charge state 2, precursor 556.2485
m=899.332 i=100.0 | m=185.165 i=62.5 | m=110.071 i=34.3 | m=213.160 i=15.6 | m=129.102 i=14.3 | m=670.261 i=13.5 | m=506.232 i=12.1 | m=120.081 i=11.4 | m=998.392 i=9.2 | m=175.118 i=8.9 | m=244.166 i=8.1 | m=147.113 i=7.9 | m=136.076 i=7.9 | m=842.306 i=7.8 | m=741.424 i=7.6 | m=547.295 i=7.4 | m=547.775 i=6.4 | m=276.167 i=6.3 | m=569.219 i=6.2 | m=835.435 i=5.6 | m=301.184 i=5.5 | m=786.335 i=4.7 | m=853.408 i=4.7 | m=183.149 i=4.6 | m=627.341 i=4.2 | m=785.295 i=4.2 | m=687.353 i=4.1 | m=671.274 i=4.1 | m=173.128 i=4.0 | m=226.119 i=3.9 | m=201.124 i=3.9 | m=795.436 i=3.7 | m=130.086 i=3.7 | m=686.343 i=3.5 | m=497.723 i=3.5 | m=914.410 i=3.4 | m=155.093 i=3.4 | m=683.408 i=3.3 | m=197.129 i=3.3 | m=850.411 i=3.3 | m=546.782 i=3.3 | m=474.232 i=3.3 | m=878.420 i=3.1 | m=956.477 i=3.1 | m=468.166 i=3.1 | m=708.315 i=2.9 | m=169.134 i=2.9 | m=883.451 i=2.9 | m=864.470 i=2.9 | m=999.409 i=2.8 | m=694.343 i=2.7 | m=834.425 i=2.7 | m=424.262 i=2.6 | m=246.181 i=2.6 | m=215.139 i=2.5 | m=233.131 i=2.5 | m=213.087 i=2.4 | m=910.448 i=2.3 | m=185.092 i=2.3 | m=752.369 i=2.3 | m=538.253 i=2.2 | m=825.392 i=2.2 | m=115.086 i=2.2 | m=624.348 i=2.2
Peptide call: LVGGDTTC(mmts)SGR
Estimated confidence: 0.99
Modifications: methylthio (MMTS) blocking on C8; Calculated mass: 1110.4798 Da; Error: +2.4 ppm; Neutral mass: 1110.482 Da
Marked peaks: 899.332 [y9+], 185.165 [a2+], 213.160 [b2+], 670.261 [y6+], 998.392 [y10+], 175.118 [y1+], 842.306 [y8+], 569.219 [y5+], 785.295 [y7+], 468.166 [y4+]

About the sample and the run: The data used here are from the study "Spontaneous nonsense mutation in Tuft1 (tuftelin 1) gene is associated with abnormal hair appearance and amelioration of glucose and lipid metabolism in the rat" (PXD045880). The sample under study is from Rattus norvegicus. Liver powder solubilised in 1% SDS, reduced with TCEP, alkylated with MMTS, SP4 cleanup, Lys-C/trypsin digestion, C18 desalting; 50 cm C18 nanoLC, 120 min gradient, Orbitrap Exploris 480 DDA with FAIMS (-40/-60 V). Proteins were proteolysed with trypsin. The spectra come from Orbitrap Exploris 480, and fragmentation was by HCD.